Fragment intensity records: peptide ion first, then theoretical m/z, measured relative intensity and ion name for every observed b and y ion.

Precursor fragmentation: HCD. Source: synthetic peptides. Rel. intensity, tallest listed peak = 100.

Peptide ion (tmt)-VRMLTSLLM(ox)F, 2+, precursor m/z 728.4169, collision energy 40
-----
166.086  26 = y1
313.122  24 = y2
329.239  9 = b1
415.760  6 = b5 2+
459.276  82 = b6 2+
485.340  8 = b2
515.818  100 = b7 2+
572.360  55 = b8 2+
616.380  4 = b3
830.512  8 = b5
917.544  44 = b6
1030.628  58 = b7
1143.712  16 = b8
-----

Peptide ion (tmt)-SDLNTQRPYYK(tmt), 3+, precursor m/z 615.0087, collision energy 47
-----
317.202  13 = b1
376.276  43 = y1
400.231  1 = y4 2+
432.229  100 = b2
478.282  2 = y5 2+
522.785  4 = b7 2+
539.339  37 = y2
545.313  34 = b3
571.312  1 = b8 2+
649.856  1 = y8 2+
659.356  36 = b4
702.402  17 = y3
706.398  6 = y9 2+
734.375  2 = b10 2+
760.404  10 = b5
799.455  33 = y4
888.462  8 = b6
-----

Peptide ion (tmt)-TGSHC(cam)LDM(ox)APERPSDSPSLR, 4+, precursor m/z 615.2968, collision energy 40
-----
175.119  54 = y1
280.164  2 = y5 2+
288.203  3 = y2
306.669  35 = b4 2+
331.218  6 = b1
386.684  38 = b5 2+
388.239  21 = b2
429.719  5 = y8 2+
443.226  5 = b6 2+
472.288  14 = y4
475.271  100 = b3
500.740  36 = b7 2+
507.770  14 = y9 2+
559.320  89 = y5
574.257  6 = b8 2+
609.776  4 = b9 2+
612.330  66 = b4
620.818  35 = y11 2+
656.336  28 = y12 2+
674.347  5 = y6
729.854  9 = y13 2+
761.379  6 = y7
772.361  5 = b5
787.367  9 = y14 2+
843.909  7 = y15 2+
858.432  44 = y8
1000.472  4 = b7
-----

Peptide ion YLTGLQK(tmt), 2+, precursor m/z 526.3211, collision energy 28
-----
277.155  21 = b2
337.724  1 = y4 2+
376.276  55 = y1
378.202  6 = b3
388.247  32 = y5 2+
435.224  5 = b4
444.789  3 = y6 2+
504.334  100 = y2
548.308  8 = b5
617.418  6 = y3
674.440  19 = y4
676.366  3 = b6
775.488  23 = y5
-----

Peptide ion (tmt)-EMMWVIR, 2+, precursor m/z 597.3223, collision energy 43
-----
175.119  84 = y1
288.203  10 = y2
359.213  34 = b1
387.271  8 = y3
490.253  54 = b2
573.351  7 = y4
621.294  100 = b3
704.391  5 = y5
807.373  43 = b4
835.432  16 = y6
906.442  12 = b5
-----

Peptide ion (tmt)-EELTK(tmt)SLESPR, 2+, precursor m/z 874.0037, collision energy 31
-----
175.119  16 = y1
272.172  18 = y2
359.204  100 = y3
488.246  33 = y4
523.314  3 = y7 2+
573.838  7 = y8 2+
601.330  19 = y5
630.384  29 = b7 2+
688.362  13 = y6
694.906  61 = b8 2+
702.387  7 = b4
738.422  21 = b9 2+
786.948  12 = b10 2+
1045.620  11 = y7
1059.645  12 = b5
1146.668  30 = y8
1259.752  29 = y9
1388.795  78 = y10
1475.836  13 = b9
-----

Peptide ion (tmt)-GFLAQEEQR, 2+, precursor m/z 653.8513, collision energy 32
-----
175.119  100 = y1
287.192  35 = b1
303.178  82 = y2
432.220  49 = y3
434.260  59 = b2
547.344  79 = b3
561.263  12 = y4
618.381  87 = b4
689.321  16 = y5
746.440  75 = b5
760.358  42 = y6
873.442  33 = y7
875.482  78 = b6
1004.525  75 = b7
1020.511  22 = y8
1132.584  35 = b8
-----

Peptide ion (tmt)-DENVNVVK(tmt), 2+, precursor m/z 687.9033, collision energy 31
-----
345.197  45 = b1
376.276  100 = y1
474.240  43 = b2
475.344  60 = y2
574.413  21 = y3
588.283  35 = b3
787.524  27 = y5
801.394  48 = b5
900.462  61 = b6
901.567  32 = y6
999.531  67 = b7
1030.609  30 = y7
-----

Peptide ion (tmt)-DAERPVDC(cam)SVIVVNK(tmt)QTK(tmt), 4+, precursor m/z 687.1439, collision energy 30
-----
345.197  17 = b1
351.193  19 = b4 2+
376.276  27 = y1
449.253  3 = b6 2+
477.323  12 = y2
481.824  6 = y4 2+
506.767  100 = b7 2+
538.845  13 = y5 2+
545.277  7 = b3
586.782  6 = b8 2+
588.379  16 = y6 2+
605.382  12 = y3
630.298  10 = b9 2+
637.913  22 = y7 2+
679.832  18 = b10 2+
694.456  33 = y8 2+
701.378  6 = b4
714.398  9 = b15 3+
734.433  3 = y15 3+
736.374  22 = b11 2+
743.990  9 = y9 2+
757.084  6 = b16 3+
785.908  15 = b12 2+
787.506  12 = y10 2+
790.767  4 = b17 3+
801.126  14 = y17 3+
835.443  5 = b13 2+
867.521  37 = y11 2+
925.034  6 = y12 2+
1023.095  8 = y14 2+
-----

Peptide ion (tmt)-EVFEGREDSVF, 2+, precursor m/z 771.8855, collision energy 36
-----
166.086  8 = y1
265.155  4 = y2
359.213  43 = b1
458.281  29 = b2
474.261  12 = b6 2+
538.782  6 = b7 2+
596.296  100 = b8 2+
605.350  29 = b3
639.812  25 = b9 2+
689.346  14 = b10 2+
734.392  40 = b4
752.357  2 = y6
791.414  15 = b5
809.379  33 = y7
938.421  9 = y8
1085.490  17 = y9
1184.558  26 = y10
1191.584  3 = b8
1278.616  2 = b9
-----